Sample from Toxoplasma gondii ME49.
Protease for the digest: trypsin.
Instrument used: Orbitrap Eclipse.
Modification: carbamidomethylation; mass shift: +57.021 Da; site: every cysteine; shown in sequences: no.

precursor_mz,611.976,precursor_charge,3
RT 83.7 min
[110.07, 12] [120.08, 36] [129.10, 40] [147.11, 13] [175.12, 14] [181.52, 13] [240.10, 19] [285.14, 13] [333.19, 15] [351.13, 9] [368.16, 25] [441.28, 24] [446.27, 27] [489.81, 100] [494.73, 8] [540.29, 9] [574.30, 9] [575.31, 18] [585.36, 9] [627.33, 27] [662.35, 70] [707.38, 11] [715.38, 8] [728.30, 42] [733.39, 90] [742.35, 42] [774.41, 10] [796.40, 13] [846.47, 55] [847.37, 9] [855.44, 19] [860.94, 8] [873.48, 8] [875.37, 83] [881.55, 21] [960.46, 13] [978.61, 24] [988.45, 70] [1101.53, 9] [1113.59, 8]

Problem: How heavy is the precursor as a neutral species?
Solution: 1832.906 Da. Working: subtract the proton mass 1.00728 from the m/z, then multiply by 3.

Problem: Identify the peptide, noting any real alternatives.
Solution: FHAGEADFLLASELASR
Est. probability: 99%

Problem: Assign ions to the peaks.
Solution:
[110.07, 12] [Imm-H] [120.08, 36] [Imm-F] [129.10, 40] [unassigned] [147.11, 13] [unassigned] [175.12, 14] [y1] [181.52, 13] [unassigned] [240.10, 19] [unassigned] [285.14, 13] [b2] [333.19, 15] [y3] [351.13, 9] [unassigned] [368.16, 25] [unassigned] [441.28, 24] [unassigned] [446.27, 27] [y4] [489.81, 100] [unassigned] [494.73, 8] [b9++] [540.29, 9] [unassigned] [574.30, 9] [unassigned] [575.31, 18] [y5] [585.36, 9] [unassigned] [627.33, 27] [unassigned] [662.35, 70] [y6] [707.38, 11] [unassigned] [715.38, 8] [y7-H2O] [728.30, 42] [b7] [733.39, 90] [y7] [742.35, 42] [unassigned] [774.41, 10] [unassigned] [796.40, 13] [unassigned] [846.47, 55] [y8] [847.37, 9] [a8] [855.44, 19] [unassigned] [860.94, 8] [unassigned] [873.48, 8] [unassigned] [875.37, 83] [b8] [881.55, 21] [unassigned] [960.46, 13] [a9] [978.61, 24] [unassigned] [988.45, 70] [b9] [1101.53, 9] [b10] [1113.59, 8] [unassigned]

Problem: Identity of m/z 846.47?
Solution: At m/z 846.47: y8, corresponding to the last 8 residues (LASELASR), charge 1+.

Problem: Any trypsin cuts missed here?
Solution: No.

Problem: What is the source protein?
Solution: DEAD/DEAH box RNA helicase family protein (TGME49_219200, S8EN05), residues 551 to 567.